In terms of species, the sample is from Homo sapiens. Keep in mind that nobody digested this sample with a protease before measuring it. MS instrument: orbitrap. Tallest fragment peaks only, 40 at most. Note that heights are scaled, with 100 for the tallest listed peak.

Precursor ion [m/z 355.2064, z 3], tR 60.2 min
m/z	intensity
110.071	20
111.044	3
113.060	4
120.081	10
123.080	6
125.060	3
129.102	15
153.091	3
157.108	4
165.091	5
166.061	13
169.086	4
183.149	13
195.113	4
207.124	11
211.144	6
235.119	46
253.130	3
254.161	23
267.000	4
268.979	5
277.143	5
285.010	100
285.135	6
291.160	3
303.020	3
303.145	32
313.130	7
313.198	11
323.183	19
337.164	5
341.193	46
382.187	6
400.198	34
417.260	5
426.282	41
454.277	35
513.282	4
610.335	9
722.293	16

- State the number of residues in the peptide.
  9 residues.

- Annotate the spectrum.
  303.145 → y2
400.198 → y3
513.282 → y4
610.335 → y5
254.161 → b2
341.193 → b3
454.277 → b4
285.135 → y2-H2O
382.187 → y3-H2O
323.183 → b3-H2O
313.198 → a3
426.282 → a4
183.149 → internal LP-CO
207.124 → internal PH-CO
211.144 → internal LP
235.119 → internal PH
110.071 → H immonium
120.081 → F immonium

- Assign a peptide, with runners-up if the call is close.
  RPSLPLPHF (prob. 0.99)

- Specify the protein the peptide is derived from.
  WD repeat-containing protein 18 (WDR18, Q9BV38), residues 331 to 339.

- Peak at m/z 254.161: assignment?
  The ion b2 accounts for m/z 254.161: the first 2 residues (RP), charge 1+.

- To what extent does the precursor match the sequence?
  The error is -0.1 ppm relative to the theoretical m/z of 355.2064.

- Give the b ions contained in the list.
  b2, b3 and b4.